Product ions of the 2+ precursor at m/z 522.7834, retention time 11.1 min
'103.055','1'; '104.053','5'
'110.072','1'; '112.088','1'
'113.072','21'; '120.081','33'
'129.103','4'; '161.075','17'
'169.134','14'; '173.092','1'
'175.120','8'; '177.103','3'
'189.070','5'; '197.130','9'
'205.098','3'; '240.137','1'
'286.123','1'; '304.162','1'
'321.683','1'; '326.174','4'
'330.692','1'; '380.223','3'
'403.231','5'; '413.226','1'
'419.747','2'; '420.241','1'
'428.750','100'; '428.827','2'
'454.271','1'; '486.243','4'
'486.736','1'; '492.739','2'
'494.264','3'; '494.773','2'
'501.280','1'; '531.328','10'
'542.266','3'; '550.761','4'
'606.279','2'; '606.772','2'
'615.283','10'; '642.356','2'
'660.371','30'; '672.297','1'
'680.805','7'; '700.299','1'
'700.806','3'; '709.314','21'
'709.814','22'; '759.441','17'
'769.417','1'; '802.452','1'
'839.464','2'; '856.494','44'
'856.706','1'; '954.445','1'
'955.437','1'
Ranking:
1. GMPVEKVER: 0.99
PTMs: none
Calculated monoisotopic mass: 1043.5434 Da
Explained intensity: 64%
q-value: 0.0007
Protein match: Uncharacterized protein (SAMN02745219_03543, A0A1M6MW32)
Marked peaks: 104.05 [imm(M)], 112.09 [imm(R-NH3)], 161.08 [a2], 169.13 [int. PV-CO], 175.12 [y1], 189.07 [b2], 197.13 [int. PV], 286.12 [b3], 304.16 [y2], 321.68 [y5-H2O++], 326.17 [int. PVE], 330.69 [y5++], 380.22 [y6++], 403.23 [y3], 419.75 [y7-H2O++], 420.24 [y7-NH3++], 428.75 [y7++], 454.27 [int. PVEK], 494.26 [y8++], 531.33 [y4], 642.36 [y5-H2O], 660.37 [y5], 759.44 [y6], 839.46 [y7-NH3], 856.49 [y7]

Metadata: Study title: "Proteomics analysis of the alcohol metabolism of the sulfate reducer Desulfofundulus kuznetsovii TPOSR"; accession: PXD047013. Sample source (organism): Desulfofundulus sp. TPOSR. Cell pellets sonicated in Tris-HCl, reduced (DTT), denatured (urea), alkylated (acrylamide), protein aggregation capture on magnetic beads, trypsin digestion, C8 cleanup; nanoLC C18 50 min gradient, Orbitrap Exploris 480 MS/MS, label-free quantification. Experimental condition: strain: TPOSR (DSM 110707); genome: GCF_011393055.1; material: cells; treatment: methanol (20 mM) as electron donor; time: mid-exponential phase. The protease used was trypsin. Precursors were fragmented using HCD; instrument: Orbitrap Exploris 480.